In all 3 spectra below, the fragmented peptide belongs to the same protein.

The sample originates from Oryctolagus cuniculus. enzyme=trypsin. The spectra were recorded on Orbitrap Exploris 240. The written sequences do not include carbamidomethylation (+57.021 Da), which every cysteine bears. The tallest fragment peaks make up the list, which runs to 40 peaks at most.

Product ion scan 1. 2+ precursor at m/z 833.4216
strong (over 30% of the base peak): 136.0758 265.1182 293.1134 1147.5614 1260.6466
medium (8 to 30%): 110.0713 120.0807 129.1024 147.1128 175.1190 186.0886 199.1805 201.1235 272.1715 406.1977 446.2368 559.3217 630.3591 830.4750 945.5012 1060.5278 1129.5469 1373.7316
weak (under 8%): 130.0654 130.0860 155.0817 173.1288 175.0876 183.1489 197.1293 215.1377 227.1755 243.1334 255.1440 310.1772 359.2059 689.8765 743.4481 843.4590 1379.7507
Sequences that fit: {"YELLSDDSLAISSPR": 0.99}
Explained peaks: 175.1190 = y1, 272.1715 = y2, 359.2059 = y3, 446.2368 = y4, 559.3217 = y5, 630.3591 = y6, 743.4481 = y7, 830.4750 = y8, 945.5012 = y9, 1060.5278 = y10, 1147.5614 = y11, 1260.6466 = y12, 1373.7316 = y13, 293.1134 = b2, 406.1977 = b3, 255.1440 = y2-NH3, 1129.5469 = y11-H2O, 265.1182 = a2, 173.1288 = internal LS-CO, 199.1805 = internal LL-CO, 201.1235 = internal LS, 215.1377 = internal EL-CO, 227.1755 = internal LL, 243.1334 = internal EL, 136.0758 = imm(Y)

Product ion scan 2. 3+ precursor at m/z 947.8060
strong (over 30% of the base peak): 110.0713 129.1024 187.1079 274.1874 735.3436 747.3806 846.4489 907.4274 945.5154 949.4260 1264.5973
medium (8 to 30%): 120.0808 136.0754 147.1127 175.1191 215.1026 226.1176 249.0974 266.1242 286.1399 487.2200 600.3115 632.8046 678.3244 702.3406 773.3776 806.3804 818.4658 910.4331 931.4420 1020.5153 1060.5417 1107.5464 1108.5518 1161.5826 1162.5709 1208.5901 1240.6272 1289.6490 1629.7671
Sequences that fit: {"SRQDLFVVDTQTGSVTSLTAGGSGGSWK": 0.99}
Explained peaks: 147.1127 = y1, 678.3244 = y7, 735.3436 = y8, 806.3804 = y9, 907.4274 = y10, 1020.5153 = y11, 1107.5464 = y12, 1208.5901 = y13, 600.3115 = b5, 747.3806 = b6, 846.4489 = b7, 945.5154 = b8, 1060.5417 = b9, 1161.5826 = b10, 1289.6490 = b11, 129.1024 = y1-H2O, 120.0808 = imm(F), 1108.5518 = y12 iso1

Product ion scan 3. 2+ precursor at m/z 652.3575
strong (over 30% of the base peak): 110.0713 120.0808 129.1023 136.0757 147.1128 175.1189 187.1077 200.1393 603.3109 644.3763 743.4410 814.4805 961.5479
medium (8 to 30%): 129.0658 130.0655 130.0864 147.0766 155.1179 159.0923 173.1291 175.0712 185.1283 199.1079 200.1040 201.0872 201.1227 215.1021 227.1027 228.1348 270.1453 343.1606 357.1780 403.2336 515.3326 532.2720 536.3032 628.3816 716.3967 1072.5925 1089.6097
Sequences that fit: {"DVQFAVEQVLR": 0.99}
Explained peaks: 175.1189 = y1, 515.3326 = y4, 644.3763 = y5, 743.4410 = y6, 814.4805 = y7, 961.5479 = y8, 1089.6097 = y9, 215.1021 = b2, 343.1606 = b3, 1072.5925 = y9-NH3, 536.3032 = y9-H2O^2, 187.1077 = a2, 200.1393 = internal VQ-CO, 228.1348 = internal VQ, 357.1780 = internal VEQ, 120.0808 = imm(F)
Further peaks fit a co-eluting peptide: SSLSSAQADFNQLAELDR, charge 3, m/z 651.32; its peaks: 175.0712 = b2, 403.2336 = y3, 532.2720 = y4, 603.3109 = y5, 716.3967 = y6

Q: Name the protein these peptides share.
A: Acylamino-acid-releasing enzyme (APEH, P25154).

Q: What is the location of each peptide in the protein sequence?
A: YELLSDDSLAISSPR (292-306), SRQDLFVVDTQTGSVTSLTAGGSGGSWK (384-411), DVQFAVEQVLR (562-572).

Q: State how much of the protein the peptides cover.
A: 54 of its 737 residues (7%).